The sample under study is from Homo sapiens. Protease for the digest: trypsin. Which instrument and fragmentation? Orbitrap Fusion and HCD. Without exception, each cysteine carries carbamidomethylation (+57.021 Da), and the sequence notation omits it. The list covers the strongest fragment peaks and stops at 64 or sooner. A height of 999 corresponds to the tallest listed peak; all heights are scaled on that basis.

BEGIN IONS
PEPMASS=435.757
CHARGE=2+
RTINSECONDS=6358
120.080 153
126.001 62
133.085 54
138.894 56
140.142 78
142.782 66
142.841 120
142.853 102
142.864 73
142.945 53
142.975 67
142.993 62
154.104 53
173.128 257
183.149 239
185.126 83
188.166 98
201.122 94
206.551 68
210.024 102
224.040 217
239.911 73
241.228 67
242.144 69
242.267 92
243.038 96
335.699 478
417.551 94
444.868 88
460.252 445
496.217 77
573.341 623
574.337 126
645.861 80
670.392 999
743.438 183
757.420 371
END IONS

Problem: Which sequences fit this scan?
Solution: {"ISPLQFR[Label:13C(6)15N(4)]": "99%"}

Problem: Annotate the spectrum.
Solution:
185.126 → y(1) +R[Label:13C(6)15N(4)]
460.252 → y(3) +QF
573.341 → y(4) +L
670.392 → y(5) +P
335.699 → y(5)^2
757.420 → y(6) +S
201.122 → b(2) +IS
173.128 → a(2)
120.080 → imm(F)

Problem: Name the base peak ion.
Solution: The ion y(5) gives the peak at m/z 670.392; it corresponds to the last 5 residues (PLQFR), charge 1+.

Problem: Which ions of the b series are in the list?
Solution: b2.

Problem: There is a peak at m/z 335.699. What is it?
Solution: The peak at m/z 335.699 is the ion y(5)^2, which here means the last 5 residues (PLQFR), charge 2+.